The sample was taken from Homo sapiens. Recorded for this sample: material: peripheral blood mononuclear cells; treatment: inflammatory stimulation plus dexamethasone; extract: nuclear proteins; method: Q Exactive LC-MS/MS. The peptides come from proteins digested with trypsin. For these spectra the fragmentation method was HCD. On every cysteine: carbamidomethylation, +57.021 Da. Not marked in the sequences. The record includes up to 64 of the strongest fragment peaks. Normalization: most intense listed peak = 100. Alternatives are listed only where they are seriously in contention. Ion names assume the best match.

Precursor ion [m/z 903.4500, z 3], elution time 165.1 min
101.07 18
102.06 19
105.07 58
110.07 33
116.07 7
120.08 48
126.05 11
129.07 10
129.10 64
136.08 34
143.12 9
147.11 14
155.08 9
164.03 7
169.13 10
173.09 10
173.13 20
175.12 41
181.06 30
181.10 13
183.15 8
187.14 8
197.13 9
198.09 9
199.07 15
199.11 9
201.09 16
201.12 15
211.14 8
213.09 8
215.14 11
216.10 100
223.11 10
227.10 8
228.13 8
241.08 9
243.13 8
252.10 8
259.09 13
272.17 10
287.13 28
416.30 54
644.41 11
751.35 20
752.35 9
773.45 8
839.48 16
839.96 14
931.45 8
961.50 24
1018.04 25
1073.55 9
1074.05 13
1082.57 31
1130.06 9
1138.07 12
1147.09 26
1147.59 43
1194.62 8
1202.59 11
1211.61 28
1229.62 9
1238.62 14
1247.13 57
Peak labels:
b2	216.10
y20²⁺	1247.13
y3	416.30
y18²⁺ M+1	1147.59
y1	175.12
Imm-Y	136.08
y17²⁺	1082.57
b3	287.13
y19²⁺	1211.61
y18²⁺	1147.09
y16²⁺	1018.04
y15²⁺	961.50
Imm-E	102.06
Imm-Q	101.07
int(AE)	201.09
y13²⁺	839.48
b2-NH3	199.07
y20-NH3²⁺	1238.62
int(EE)	259.09
y17-NH3²⁺	1074.05
y18-H2O²⁺	1138.07
y5	644.41
int(EI-CO)	215.14
y19-H2O²⁺	1202.59
int(AE-CO)	173.09
b2-H2O	198.09
y17-H2O²⁺	1073.55
int(EE-H2O)	241.08
int(EI)	243.13
y6	773.45
First choice: SQAEEEIDEIRKSYQEELDKLR 0.99
PTMs: none; Error: -0.7 ppm; Explained intensity: 57%; Bonds covered: 11 of 21; Measured neutral mass: 2707.328 Da; Stretches of unproven order: S1-Q2, D8-E9, I10-E16, L18-D19, K20-L21